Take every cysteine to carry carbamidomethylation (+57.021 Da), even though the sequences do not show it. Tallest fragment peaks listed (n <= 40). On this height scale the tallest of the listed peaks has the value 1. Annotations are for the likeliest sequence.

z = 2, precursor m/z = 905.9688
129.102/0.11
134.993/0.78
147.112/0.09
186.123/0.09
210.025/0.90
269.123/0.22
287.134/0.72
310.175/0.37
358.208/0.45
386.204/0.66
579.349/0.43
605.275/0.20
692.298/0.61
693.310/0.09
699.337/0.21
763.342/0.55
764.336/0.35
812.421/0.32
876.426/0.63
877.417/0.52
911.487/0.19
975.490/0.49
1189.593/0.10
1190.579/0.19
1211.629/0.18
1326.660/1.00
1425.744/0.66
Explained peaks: y1-H2O (129.102); y1 (147.112); b3-H2O (269.123); b3 (287.134); y2 (310.175); a4 (358.208); b4 (386.204); y5 (579.349); b8 (877.417); y10 (1211.629); y11 (1326.660); y12 (1425.744)
Candidate: ATNVVDNYQQVGLVYK
Match probability: 99%
Alternative assignments: none found
PTMs: none; Molecular formula: C81H127N21O26; Monoisotopic mass: 1809.9261 Da; Precursor mass error: -1.7 ppm; Share of listed intensity explained: 49%; Bond coverage: 8 of 15; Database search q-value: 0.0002; From protein: Carbohydrate-selective porin (oprB-I, Q88P34); Residues: 333-348; Species: Pseudomonas putida; Residues whose order the peaks leave open: A1-N3, N7-Y8, Q9-V11, G12-V14

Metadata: Sample source (organism): Pseudomonas putida KT2440. Conditions of this sample: strain: PaW85 (KT2440 isogenic); material: whole cells; genotype: wild type; medium: M9 glucose + casamino acids; time: mid-log phase. Cleaved with trypsin. Analysis was carried out on LTQ Orbitrap XL.